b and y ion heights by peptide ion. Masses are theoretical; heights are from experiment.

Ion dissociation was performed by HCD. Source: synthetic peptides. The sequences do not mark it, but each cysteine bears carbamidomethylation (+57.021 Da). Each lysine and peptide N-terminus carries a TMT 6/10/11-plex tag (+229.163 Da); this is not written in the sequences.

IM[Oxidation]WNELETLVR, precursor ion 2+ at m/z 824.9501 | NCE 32
175.119 985 [y1]
274.187 84 [y2]
343.254 999 [b1]
387.271 70 [y3]
488.319 676 [y4]
490.290 239 [b2]
617.362 84 [y5]
676.369 84 [b3]
730.446 408 [y6]
790.412 98 [b4]
859.488 141 [y7]
919.455 338 [b5]
973.531 267 [y8]
1032.539 141 [b6]
1159.611 366 [y9]
1161.581 310 [b7]
1262.629 155 [b8]
1306.646 310 [y10]
1375.713 113 [b9]
1474.781 141 [b10]

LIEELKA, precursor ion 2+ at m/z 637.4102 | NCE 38
343.254 999 [b1]
447.313 30 [y2]
456.338 539 [b2]
560.397 40 [y3]
585.381 30 [b3]
592.886 30 [b6^2+]
689.440 20 [y4]
714.424 50 [b4]
818.482 40 [y5]
827.508 30 [b5]
931.566 50 [y6]

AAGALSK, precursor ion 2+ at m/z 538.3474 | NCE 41
301.207 769 [b1]
372.244 500 [b2]
376.276 819 [y1]
429.266 599 [b3]
463.308 559 [y2]
500.303 999 [b4]
576.392 260 [y3]
613.387 769 [b5]
647.429 180 [y4]
700.419 240 [b6]
704.450 669 [y5]
775.488 589 [y6]